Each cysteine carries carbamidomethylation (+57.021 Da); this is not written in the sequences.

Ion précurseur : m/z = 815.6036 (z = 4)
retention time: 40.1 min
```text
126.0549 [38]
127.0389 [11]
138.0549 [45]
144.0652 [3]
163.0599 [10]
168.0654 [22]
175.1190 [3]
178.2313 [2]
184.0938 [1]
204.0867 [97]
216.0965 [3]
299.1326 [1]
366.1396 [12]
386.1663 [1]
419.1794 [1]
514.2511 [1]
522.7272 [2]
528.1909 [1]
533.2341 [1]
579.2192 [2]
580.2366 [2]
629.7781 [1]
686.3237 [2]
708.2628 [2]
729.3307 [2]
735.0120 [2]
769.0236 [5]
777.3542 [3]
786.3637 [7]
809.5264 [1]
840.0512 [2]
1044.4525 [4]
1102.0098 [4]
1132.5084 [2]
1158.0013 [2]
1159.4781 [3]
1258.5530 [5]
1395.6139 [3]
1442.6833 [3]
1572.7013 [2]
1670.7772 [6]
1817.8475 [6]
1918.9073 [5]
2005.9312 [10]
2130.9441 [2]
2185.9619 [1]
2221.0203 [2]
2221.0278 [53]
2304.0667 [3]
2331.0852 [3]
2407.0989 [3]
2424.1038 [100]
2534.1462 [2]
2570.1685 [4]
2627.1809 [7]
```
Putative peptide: TN[+1038.3751]STFVEALVDHAKEECDR, 0.90
Modifications: an N-glycan of composition HexNAc2Hex3Fuc1 on N2
Molecular formula: C132H211N29O64S
Precursor mass error: -0.5 ppm
Share of listed intensity explained: 70%
Backbone bonds with an ion: 13 of 18
Protein's organism: Bos taurus
Measured neutral mass: 3258.385 Da
Residues whose order the peaks leave open: T1-N2, H12-K14, E16-D18
Marked peaks: 138.0549 -> HexNAc fragment | 144.0652 -> HexNAc fragment | 168.0654 -> HexNAc-2H2O | 175.1190 -> y1 | 204.0867 -> HexNAc | 216.0965 -> b2 | 366.1396 -> HexHexNAc | 386.1663 -> b4-18 | 522.7272 -> y8^2 | 528.1909 -> Hex2HexNAc | 533.2341 -> b5-18 | 579.2192 -> y4 | 580.2366 -> y9^2 | 629.7781 -> y10^2 | 686.3237 -> y11^2 | 708.2628 -> y5 | 777.3542 -> y13-18^2 | 786.3637 -> y13^2 | 1044.4525 -> y8 | 1159.4781 -> y9 | 1258.5530 -> y10 | 1442.6833 -> y12 | 1670.7772 -> y14 | 1817.8475 -> y15 | 1918.9073 -> y16 | 2005.9312 -> y17 | 2221.0203 -> Y0 | 2424.1038 -> Y1 | 2570.1685 -> Y1+Fuc | 2627.1809 -> Y2

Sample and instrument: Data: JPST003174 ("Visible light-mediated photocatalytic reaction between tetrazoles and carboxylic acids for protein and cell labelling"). Digestion protease: trypsin. Fragmentation: HCD.